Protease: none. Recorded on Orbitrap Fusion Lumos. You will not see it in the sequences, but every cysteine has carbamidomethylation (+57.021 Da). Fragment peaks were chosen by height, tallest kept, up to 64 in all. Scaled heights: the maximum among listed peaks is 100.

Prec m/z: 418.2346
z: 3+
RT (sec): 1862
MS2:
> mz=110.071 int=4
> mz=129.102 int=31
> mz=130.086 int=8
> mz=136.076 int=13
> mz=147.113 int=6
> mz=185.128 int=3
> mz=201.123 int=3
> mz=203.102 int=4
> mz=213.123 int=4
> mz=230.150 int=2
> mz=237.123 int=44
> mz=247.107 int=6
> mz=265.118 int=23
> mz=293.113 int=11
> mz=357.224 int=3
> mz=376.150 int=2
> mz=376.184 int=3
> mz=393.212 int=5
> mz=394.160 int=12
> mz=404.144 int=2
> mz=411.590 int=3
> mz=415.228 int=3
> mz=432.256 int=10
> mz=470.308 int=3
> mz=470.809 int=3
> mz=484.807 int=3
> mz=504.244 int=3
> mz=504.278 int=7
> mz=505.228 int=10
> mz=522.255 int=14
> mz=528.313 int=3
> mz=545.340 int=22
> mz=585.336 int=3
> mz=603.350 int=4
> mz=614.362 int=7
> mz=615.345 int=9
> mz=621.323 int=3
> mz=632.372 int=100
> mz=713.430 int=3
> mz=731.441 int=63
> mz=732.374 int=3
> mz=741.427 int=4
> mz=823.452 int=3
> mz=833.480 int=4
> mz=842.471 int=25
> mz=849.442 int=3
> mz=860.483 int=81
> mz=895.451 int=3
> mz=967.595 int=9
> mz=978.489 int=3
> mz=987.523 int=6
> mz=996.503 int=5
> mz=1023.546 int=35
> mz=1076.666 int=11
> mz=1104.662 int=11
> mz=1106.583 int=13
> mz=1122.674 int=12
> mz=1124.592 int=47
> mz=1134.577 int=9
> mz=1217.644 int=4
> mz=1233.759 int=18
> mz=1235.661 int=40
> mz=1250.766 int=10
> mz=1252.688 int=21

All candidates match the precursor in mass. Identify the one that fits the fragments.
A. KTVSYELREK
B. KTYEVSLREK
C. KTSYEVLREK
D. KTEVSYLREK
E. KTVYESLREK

B
Matched b and y ions: 7 for A, 13 for B, 7 for C, 7 for D and 9 for E.

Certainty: 99%
Labelled peaks: y(1)-H2O = 129.102; y(1)-NH3 = 130.086; imm. Y = 136.076; y(1) = 147.113; int. SL = 201.123; b(2)-NH3 = 213.123; b(2) = 230.150; int. TY-CO = 237.123; int. TY-H2O = 247.107; int. TY = 265.118; int. YE = 293.113; int. SLR = 357.224; int. TYE-H2O = 376.150; b(3)-NH3 = 376.184; b(3) = 393.212; int. TYE = 394.160; y(3)-NH3 = 415.228; y(3) = 432.256; b(4)-H2O = 504.244; b(4)-NH3 = 505.228; b(4) = 522.255; y(4)-NH3 = 528.313; y(4) = 545.340; y(5)-H2O = 614.362; y(5)-NH3 = 615.345; b(5) = 621.323; y(5) = 632.372; y(6)-H2O = 713.430; y(6) = 731.441; y(7)-H2O = 842.471; y(7) = 860.483; y(8) = 1023.546; b(9) = 1106.583; y(9) = 1124.592; parent = 1252.688